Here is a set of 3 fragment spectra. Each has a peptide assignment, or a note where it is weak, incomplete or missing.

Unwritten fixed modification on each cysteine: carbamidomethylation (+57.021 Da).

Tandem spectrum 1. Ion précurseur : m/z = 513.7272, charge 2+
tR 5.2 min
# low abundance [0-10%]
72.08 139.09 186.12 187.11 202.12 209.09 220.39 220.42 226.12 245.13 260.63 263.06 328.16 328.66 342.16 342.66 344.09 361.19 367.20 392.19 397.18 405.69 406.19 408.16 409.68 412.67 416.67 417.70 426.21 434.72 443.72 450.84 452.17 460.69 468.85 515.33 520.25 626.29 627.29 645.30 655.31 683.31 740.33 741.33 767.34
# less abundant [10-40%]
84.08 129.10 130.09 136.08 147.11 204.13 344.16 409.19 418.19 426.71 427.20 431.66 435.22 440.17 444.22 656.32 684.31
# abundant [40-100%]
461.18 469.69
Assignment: unidentified

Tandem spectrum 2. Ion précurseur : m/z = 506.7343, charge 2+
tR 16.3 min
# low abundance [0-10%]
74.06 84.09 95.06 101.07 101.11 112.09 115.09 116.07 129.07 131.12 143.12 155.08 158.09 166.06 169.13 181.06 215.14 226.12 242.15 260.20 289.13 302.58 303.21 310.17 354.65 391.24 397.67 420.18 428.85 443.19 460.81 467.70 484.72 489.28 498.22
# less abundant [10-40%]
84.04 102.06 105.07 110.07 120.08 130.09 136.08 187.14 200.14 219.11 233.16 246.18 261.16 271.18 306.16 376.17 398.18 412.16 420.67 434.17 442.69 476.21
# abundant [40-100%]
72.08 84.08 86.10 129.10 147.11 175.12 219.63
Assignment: none found

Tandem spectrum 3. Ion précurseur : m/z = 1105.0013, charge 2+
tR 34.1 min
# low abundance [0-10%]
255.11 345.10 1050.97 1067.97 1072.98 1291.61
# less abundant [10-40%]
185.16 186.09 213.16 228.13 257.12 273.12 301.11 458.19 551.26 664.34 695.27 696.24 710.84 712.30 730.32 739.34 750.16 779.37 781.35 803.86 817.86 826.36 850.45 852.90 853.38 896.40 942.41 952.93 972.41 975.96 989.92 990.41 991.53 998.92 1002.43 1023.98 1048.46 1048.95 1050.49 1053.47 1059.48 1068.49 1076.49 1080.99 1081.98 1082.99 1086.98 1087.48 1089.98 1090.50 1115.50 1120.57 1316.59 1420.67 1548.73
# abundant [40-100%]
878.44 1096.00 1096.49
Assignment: none found

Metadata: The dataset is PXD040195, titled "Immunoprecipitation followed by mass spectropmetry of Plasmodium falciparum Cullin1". Source organism: Plasmodium falciparum 3D7. Immunoprecipitation–mass spectrometry was used to identify interacting partners of Plasmodium falciparum cullin-1. GFP-Trap pull-downs from parasites expressing endogenously GFP-tagged PfCullin-1 were compared with pull-downs from a GFP-expressing control line, in three independent experiments. Recorded for this sample: material: parasite lysate (asexual erythrocytic stages); genotype: GFP-expressing control; treatment: GFP-Trap immunoprecipitation; time: asynchronous culture; medium: RPMI 1640-albumax with human erythrocytes; extract: GFP-Trap eluate, in-gel tryptic digest. The proteins had been digested by trypsin. Which instrument and fragmentation? Q Exactive HF and HCD.